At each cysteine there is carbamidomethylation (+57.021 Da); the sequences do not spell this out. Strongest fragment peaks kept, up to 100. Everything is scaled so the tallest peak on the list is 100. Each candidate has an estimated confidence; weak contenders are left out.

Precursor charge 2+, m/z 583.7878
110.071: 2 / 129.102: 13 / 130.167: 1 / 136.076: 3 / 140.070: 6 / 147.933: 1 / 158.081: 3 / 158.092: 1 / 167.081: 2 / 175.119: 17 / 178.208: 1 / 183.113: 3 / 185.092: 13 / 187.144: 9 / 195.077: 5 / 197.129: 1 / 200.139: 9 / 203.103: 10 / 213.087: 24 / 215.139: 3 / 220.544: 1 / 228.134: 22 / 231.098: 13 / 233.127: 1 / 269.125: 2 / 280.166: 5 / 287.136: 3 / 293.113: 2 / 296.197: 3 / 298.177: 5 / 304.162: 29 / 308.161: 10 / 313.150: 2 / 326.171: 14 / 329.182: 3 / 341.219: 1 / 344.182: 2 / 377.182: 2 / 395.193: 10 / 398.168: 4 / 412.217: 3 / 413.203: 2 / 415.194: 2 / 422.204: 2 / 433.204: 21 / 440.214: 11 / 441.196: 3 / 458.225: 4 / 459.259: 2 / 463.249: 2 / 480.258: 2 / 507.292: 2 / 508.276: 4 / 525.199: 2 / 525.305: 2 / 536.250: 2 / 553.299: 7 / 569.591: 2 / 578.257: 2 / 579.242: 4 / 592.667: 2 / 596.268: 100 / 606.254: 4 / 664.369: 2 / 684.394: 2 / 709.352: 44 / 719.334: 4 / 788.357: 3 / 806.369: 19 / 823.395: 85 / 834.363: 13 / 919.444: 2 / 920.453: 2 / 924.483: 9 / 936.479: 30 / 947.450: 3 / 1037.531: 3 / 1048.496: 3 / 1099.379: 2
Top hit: ETINIYEER (0.99)
Mods: none
Elemental formula: C50H79N13O19
Error: -0.4 ppm
Bond coverage: 8 of 8
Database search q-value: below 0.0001
Protein: YD repeat protein (Fjoh_2667, A5FDH9)
Protein's organism: Flavobacterium johnsoniae
Order taken from the database: none
Peak annotations: 596.27 = y4, 823.40 = y6, 709.35 = y5, 936.48 = y7, 304.16 = y2, 213.09 = b2-H2O, 228.13 = int. IN, 433.20 = y3, 806.37 = y6-NH3, 175.12 = y1, 326.17 = b3-H2O, 231.10 = b2, 440.21 = b4-H2O, 203.10 = a2, 200.14 = int. IN-CO, 187.14 = int. TI-CO, 553.30 = b5-H2O, 458.23 = b4, 579.24 = y4-NH3, 136.08 = Imm-Y, 441.20 = b4-NH3, 215.14 = int. TI, 1037.53 = y8, 287.14 = y2-NH3, 329.18 = int. TIN, 920.45 = y7-NH3 iso1, 293.11 = int. YE, 919.44 = y7-NH3, 344.18 = b3, 578.26 = y4-H2O, 415.19 = y3-H2O, 197.13 = int. TI-H2O, 341.22 = int. INI, 158.09 = y1-NH3

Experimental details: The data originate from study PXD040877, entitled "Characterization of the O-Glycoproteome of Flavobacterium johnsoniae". Sample species: Flavobacterium johnsoniae UW101. Sample conditions: strain: UW101; extract: SDS-PAGE gel bands, trypsin digest. Enzyme: trypsin. Mass spectrometer used: Orbitrap Fusion Lumos.